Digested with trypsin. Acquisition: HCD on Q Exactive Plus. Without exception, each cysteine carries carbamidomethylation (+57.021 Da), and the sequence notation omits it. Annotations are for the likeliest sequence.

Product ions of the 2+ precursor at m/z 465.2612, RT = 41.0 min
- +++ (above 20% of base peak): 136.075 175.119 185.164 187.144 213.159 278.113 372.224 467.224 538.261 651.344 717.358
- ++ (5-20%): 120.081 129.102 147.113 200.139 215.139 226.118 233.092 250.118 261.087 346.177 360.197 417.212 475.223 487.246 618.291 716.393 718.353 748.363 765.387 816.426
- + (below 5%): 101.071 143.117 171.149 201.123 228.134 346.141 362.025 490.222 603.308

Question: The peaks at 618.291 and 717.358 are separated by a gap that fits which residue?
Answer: The peaks are 99.067 apart, matching valine (V) with residue mass 99.068.

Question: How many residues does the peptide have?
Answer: It contains 8 residues.

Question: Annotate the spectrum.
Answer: 147.11 y1 +K | 372.22 y3 +PQ | 487.25 y4 +D | 618.29 y5 +M | 717.36 y6 +V | 816.43 y7 +V | 213.16 b2 +LV | 129.10 y1-H2O | 185.16 a2 | 226.12 int. PQ | 346.14 int. VMD | 101.07 imm Q

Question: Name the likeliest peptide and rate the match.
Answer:
1) LVVMDPQK (firm)
Probably co-isolated: YNLAYER/2 at m/z 464.73, with 175.12 y1 | 278.11 b2 | 467.22 y3 | 538.26 y4 | 651.34 y5 | 765.39 y6